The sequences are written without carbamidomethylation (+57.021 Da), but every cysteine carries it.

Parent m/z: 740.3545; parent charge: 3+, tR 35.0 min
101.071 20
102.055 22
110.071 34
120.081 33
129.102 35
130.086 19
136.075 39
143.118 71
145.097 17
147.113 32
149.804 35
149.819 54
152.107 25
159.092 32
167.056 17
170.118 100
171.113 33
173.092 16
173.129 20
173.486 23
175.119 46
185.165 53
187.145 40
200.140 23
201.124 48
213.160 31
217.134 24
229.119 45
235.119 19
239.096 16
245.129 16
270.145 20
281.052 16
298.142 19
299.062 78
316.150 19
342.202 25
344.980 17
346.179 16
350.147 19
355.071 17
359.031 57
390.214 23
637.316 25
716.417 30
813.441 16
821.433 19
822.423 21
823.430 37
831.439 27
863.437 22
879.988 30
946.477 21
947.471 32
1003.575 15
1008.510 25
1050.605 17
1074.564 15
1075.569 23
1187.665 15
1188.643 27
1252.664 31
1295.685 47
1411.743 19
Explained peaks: 102.055 imm(E), 110.071 imm(H), 120.081 imm(F), 136.075 imm(Y), 145.097 a2, 159.092 imm(W), 173.092 b2, 175.119 y1, 637.316 y4, 821.433 y6, 1295.685 y9
Match: ATEDGTPHDPYK[hydroxyisobutyryl]ALWFER
Certainty: tentative
Neutral mass: 2218.042 Da

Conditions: Species of origin: Mus musculus. The peptides result from digestion with trypsin. Instrument = Q Exactive Plus; fragmentation = HCD.